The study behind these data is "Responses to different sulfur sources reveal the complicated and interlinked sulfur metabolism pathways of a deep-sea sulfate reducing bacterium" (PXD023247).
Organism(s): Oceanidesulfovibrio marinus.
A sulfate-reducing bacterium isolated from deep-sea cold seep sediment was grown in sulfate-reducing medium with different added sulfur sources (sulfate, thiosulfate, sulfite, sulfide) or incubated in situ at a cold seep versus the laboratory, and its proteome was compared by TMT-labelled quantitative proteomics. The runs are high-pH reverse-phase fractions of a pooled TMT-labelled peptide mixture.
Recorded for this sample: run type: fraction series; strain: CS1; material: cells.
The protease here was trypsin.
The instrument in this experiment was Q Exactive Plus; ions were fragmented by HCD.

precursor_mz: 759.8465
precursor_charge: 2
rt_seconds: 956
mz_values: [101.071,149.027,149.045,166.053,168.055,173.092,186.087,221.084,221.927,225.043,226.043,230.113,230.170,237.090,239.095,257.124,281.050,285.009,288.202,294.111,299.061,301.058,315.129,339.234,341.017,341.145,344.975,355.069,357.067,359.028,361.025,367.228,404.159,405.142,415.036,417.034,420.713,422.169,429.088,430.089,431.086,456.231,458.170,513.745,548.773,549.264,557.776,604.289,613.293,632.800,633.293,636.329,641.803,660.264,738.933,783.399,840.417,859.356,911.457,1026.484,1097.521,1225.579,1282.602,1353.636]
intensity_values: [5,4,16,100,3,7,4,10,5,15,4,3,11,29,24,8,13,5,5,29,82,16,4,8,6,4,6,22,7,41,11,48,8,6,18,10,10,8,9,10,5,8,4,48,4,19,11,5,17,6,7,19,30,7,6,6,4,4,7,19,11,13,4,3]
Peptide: [TMT6plex]-HPGDFGADAQGAM[Oxidation] (confidence 99%)
Molecular formula: C61[13C]4H96N17[15N]O22S; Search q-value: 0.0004; Source protein: Myoglobin (MB, P68082); Residues: 120-132; Organism: Equus caballus; Specificity: one end was not made by the enzyme
Peak labels: y1 = 166.053, y2 = 237.090, y3 = 294.111, y4 = 422.169, b1 = 367.228, b4 = 636.329, b5 = 783.399, b6 = 840.417, b6 2+ = 420.713, b7 = 911.457, b7 2+ = 456.231, b8 = 1026.484, b8 2+ = 513.745, b9 = 1097.521, b9 2+ = 549.264, b10 = 1225.579, b10 2+ = 613.293, b11 = 1282.602, b11 2+ = 641.803, b12 = 1353.636, y2-CH4SO = 173.092, y3-CH4SO = 230.113, y4-H2O = 404.159, y4-NH3 = 405.142, b10-H2O 2+ = 604.289, b11-H2O 2+ = 632.800, b11-NH3 2+ = 633.293, a1 = 339.234, int QG = 186.087, int AQG = 257.124, int DAQ = 315.129, immonium Q = 101.071, intact tag = 230.170